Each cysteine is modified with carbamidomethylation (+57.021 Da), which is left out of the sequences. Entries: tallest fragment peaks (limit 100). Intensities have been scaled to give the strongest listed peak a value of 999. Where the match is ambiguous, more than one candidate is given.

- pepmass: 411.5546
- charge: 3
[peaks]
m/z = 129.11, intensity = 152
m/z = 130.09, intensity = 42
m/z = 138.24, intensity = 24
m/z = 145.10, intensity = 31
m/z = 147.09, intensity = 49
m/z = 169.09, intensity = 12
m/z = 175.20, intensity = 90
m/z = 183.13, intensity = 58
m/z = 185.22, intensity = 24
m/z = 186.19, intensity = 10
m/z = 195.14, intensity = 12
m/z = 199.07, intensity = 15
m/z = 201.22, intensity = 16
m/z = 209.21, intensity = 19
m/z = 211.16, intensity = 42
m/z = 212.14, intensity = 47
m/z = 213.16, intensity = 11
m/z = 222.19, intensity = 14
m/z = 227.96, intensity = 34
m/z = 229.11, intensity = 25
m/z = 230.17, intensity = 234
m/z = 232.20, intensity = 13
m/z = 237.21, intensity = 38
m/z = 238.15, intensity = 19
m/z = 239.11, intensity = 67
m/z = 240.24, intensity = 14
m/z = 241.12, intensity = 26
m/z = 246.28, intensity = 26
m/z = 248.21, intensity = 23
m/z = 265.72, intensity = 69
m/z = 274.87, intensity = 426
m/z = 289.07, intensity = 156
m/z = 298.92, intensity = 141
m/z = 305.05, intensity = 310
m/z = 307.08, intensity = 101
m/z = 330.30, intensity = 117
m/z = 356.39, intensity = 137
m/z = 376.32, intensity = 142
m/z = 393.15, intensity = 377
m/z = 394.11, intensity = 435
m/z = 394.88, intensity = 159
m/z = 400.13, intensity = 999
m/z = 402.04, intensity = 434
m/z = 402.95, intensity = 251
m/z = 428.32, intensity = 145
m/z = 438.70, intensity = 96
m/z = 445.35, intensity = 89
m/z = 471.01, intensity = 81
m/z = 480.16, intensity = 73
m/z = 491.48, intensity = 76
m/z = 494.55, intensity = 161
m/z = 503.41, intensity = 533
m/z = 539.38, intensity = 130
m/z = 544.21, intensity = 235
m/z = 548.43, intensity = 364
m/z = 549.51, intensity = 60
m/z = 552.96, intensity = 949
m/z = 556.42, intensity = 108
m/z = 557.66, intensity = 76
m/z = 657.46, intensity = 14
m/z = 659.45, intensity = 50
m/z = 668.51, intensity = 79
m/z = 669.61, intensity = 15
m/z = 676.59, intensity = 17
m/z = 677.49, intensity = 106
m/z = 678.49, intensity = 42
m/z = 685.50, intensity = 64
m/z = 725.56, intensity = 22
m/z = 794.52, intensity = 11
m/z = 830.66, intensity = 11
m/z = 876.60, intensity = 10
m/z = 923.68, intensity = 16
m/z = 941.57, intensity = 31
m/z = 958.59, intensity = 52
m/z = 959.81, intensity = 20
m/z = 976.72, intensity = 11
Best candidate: KVEAQEGSEKK (prob. 99%)
PTMs: none
Elemental formula: C51H89N15O20
Precursor mass error: +0.9 ppm
Share of listed intensity explained: 42%
Cleavages seen: 9 of 10
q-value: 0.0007
Organism: Staphylococcus aureus
Neutral mass: 1231.642 Da
Residues whose order the peaks leave open: S8-E9
Peak assignments: 552.96 (y10++) | 503.41 (y9++) | 274.87 (y5++) | 548.43 (y5) | 544.21 (b10++ or y10-H2O++) | 494.55 (y9-H2O++) | 428.32 (b4) | 539.38 (b5-NH3) | 556.42 (b5) | 677.49 (y6) | 438.70 (y8++) | 471.01 (b9-H2O++) | 491.48 (y4) | 265.72 (y5-H2O++) | 685.50 (b6) | 549.51 (y5 iso1) | 958.59 (b9) | 659.45 (y6-H2O) | 147.09 (y1) | 211.16 (b2-NH3) | 678.49 (y6 iso1) | 246.28 (y4++) | 138.24 (y2++)

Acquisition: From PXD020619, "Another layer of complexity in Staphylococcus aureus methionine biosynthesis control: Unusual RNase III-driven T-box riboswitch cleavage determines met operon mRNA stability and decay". Origin (species): Staphylococcus aureus subsp. aureus str. Newman. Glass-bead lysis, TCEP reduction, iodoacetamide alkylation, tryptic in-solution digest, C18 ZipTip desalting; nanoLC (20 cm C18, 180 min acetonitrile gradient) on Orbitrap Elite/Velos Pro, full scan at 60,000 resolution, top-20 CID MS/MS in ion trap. The sample: strain: Newman; material: cells; medium: chemically defined medium without methionine; treatment: methionine addition after methionine deprivation; dose: 10 mM methionine. Protein digestion was performed with trypsin. Fragments were measured at unit resolution, so match them within 0.5 m/z.